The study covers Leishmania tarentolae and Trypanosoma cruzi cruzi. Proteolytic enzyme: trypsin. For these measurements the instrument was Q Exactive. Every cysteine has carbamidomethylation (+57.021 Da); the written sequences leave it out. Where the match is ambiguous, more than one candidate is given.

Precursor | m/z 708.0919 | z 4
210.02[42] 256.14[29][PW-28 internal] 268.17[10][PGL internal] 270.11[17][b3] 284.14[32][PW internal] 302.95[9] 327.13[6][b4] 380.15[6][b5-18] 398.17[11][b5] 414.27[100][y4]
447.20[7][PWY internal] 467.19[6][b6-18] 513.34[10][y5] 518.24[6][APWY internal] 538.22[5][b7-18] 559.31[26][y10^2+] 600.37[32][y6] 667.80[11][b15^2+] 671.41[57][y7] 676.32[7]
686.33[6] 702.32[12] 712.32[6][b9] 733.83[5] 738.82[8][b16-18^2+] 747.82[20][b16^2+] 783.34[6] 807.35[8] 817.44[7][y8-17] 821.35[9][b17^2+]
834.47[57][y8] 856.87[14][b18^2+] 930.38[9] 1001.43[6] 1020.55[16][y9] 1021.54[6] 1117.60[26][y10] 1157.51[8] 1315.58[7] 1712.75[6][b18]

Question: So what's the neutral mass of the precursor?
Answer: Neutral mass: 2828.338 Da; formula: (m/z − 1.00728) × 4.

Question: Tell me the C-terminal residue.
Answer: K (lysine).

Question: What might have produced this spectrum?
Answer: GPN(deam)GASAGVAAQHSQCFAPWYASVPGLK
Confidence in the match: fairly high, 95%

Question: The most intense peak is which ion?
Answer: The ion observed at m/z 414.27 is y4. It represents the last 4 residues (PGLK), charge 1+.

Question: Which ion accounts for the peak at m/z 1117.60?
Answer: Peak m/z 1117.60 -> y10: the last 10 residues (PWYASVPGLK), charge 1+.

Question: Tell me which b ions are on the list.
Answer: b3, b4, b5, b9, b15, b16, b17 and b18.